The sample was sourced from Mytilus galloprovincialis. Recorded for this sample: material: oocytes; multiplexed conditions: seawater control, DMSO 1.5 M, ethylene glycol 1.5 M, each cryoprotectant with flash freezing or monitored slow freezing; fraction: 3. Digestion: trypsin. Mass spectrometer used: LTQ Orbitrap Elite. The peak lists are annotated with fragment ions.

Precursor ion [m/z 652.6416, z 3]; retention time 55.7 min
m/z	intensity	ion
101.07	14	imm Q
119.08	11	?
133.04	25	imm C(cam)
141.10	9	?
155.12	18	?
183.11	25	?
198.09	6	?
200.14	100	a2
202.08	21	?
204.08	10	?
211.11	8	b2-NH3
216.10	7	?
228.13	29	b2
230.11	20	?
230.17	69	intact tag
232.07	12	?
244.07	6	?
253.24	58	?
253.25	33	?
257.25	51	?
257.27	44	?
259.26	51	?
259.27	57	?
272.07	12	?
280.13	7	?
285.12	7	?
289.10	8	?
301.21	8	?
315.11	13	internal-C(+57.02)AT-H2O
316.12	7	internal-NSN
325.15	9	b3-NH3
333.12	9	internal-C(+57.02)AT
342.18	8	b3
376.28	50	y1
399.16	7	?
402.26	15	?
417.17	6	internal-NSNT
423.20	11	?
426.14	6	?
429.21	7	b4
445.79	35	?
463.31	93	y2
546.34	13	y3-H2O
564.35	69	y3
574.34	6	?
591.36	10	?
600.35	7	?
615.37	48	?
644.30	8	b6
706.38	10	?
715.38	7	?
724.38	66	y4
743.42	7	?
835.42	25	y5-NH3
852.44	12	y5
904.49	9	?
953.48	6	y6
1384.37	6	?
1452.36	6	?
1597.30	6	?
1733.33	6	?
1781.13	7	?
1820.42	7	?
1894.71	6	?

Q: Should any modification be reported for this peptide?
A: Yep: carbamidomethylation on C8, carbamidomethylation on C12 and a TMT 6/10/11-plex tag on K15.

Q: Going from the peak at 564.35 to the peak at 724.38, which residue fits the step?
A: Spacing 160.03 -> cysteine (C) with carbamidomethylation, residue mass 160.03.

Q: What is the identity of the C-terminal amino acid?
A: K (lysine).

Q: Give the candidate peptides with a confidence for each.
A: NLNSNTQC(+57.02)ATQC(+57.02)TSK(+229.16)
Probability correct: 99%
Lower-ranked matches: none close

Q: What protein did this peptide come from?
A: Uncharacterized protein (MGAL_10B051471, A0A8B6DJJ5), residues 22 to 36.

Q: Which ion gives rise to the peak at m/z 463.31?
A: At m/z 463.31: y2, corresponding to the last 2 residues (SK), charge 1+.

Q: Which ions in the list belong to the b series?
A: b2, b3, b4 and b6.